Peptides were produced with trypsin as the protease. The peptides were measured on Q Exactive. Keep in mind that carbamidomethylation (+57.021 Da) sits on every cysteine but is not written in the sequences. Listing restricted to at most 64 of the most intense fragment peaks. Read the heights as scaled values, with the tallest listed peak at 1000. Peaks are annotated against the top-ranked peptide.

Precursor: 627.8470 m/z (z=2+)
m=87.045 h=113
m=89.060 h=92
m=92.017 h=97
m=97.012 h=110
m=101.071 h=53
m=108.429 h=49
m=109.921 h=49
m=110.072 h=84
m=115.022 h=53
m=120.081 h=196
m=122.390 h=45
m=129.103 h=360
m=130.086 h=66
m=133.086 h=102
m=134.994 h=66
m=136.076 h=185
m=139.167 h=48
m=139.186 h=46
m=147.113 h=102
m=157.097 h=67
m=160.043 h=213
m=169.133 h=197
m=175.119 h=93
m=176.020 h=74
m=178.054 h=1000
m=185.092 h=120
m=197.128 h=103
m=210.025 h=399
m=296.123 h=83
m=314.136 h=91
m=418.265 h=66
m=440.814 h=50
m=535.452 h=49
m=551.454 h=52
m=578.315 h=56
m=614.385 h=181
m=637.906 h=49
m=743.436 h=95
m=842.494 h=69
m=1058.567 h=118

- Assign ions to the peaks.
  y1 +K (147.113); y4 +ASI (418.265); y6 +PV (614.385); y7 +E (743.436); y8 +V (842.494); y10 +SE (1058.567); y11²⁺ +P (578.315); b2 +VP (197.128); y1-H2O (129.103); y1-NH3 (130.086); a2 (169.133); internal-PSE-H2O (296.123); internal-PSE (314.136)

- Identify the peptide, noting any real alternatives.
  VPSEVEPVASIK, 0.90

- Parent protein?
  Caprin-2 (XELAEV_18016752mg, A0A974DCM1), residues 407 to 418 (other genes whose proteins hold it: 1).

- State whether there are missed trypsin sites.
  No.